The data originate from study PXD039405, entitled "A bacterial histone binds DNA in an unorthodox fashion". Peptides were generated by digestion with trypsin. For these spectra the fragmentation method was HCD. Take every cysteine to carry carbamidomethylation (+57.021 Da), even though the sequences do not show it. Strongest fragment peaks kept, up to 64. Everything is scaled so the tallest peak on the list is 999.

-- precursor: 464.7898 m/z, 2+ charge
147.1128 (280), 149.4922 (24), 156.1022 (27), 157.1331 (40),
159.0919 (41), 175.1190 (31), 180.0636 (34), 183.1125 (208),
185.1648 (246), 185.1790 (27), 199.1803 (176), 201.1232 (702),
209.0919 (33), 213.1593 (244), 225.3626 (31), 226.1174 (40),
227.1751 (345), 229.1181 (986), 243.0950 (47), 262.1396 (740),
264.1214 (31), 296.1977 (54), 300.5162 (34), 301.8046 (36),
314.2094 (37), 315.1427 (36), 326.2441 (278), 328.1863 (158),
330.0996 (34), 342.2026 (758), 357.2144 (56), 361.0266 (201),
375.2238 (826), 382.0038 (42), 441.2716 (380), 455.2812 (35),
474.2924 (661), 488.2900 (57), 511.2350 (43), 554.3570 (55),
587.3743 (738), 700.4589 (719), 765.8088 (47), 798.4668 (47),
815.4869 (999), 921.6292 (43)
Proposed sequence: IDILVLDK
Confidence: 99%
Mods: none | Molecular formula: C43H77N9O13 | Theoretical neutral mass: 927.5641 Da | Intensity explained: 88% | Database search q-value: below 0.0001 | Protein's organism: Bdellovibrio bacteriovorus | Residues the ladder does not order: none
Matched peaks: y1 +K 147.1128 | y2 +D 262.1396 | y3 +L 375.2238 | y4 +V 474.2924 | y5 +L 587.3743 | y6 +I 700.4589 | y7 +D 815.4869 | b2 +ID 229.1181 | b3 +I 342.2026 | b4 +L 455.2812 | b5 +V 554.3570 | y3-H2O 357.2144 | y7-NH3 798.4668 | a2 201.1232 | a3 314.2094 | int LV-CO 185.1648 | int IL-CO 199.1803 | int LV 213.1593 | int IL 227.1751 | int ILV 326.2441 | int VLD 328.1863 | int DILV 441.2716